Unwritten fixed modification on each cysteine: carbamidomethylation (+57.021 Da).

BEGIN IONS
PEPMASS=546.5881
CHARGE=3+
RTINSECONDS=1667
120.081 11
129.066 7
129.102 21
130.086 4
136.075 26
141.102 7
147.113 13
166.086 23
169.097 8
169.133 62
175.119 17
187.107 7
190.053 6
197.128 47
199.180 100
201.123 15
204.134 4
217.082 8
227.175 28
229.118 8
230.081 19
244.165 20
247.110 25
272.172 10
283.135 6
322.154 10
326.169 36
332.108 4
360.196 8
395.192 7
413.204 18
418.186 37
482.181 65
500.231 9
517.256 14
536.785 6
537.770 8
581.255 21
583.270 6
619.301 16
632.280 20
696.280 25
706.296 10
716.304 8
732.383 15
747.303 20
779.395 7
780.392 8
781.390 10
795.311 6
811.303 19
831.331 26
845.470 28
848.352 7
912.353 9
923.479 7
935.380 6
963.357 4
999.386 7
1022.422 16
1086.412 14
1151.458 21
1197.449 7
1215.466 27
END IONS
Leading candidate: IIPVESSTDDVCM[Oxidation]R
Confidence in the match: 99%
Molecular formula: C66H112N18O26S2
Precursor error: -0.7 ppm
Share of listed intensity explained: 51%
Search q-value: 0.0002
Peak labels:
a2: 199.180
y3: 482.181
y3-CH4SO: 418.186
int. PVE: 326.169
b2: 227.175
y10: 1215.466
y5: 696.280
y10-CH4SO: 1151.458
y4: 581.255
y5-CH4SO: 632.280
y6-CH4SO: 747.303
y6: 811.303
int. PVES: 413.204
y1: 175.119
y9-CH4SO: 1022.422
y9: 1086.412
y4-CH4SO: 517.256
y12 2+: 706.296
y2: 322.154
y7: 912.353
int. PVESS: 500.231
y10-H2O: 1197.449
y7-CH4SO: 848.352
y8: 999.386
int. TDD: 332.108

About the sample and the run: Enzyme used for proteolysis: trypsin. Which fragmentation method? HCD.